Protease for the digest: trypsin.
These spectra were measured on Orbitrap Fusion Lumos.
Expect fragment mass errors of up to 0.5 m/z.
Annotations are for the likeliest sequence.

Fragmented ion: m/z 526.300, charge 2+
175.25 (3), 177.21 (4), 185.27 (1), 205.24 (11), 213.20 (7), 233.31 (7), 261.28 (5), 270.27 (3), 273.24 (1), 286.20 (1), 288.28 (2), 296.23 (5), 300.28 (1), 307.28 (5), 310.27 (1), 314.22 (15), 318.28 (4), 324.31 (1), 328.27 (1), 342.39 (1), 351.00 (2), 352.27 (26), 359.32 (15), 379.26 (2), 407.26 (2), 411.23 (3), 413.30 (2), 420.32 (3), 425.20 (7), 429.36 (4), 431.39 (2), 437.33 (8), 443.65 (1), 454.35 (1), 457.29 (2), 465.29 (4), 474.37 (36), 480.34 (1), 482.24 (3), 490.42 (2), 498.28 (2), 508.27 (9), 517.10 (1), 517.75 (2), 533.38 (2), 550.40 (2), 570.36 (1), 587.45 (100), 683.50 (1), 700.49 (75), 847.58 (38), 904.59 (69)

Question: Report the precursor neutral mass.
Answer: 1050.585 Da, i.e. (m/z − 1.00728) × 2.

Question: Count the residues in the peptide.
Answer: Residue count: 9.

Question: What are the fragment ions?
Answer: 175.25 y1 +R | 359.32 y3 +AL | 474.37 y4 +D | 587.45 y5 +L | 700.49 y6 +L | 847.58 y7 +F | 904.59 y8 +G | 205.24 b2 +FG | 352.27 b3 +F | 465.29 b4 +L | 270.27 y2-H2O | 177.21 a2 | 437.33 a4 | 550.40 a5

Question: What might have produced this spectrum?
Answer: FGFLLDALR, probability 0.99

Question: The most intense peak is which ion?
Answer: mz=587.45; ion=y5; description=the last 5 residues (LDALR), charge 1+

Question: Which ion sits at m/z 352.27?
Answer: m/z 352.27 is identified as b3, representing the first 3 residues (FGF), charge 1+.

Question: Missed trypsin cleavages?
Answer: No site was missed.

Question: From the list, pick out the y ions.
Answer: y1, y3, y4, y5, y6, y7 and y8.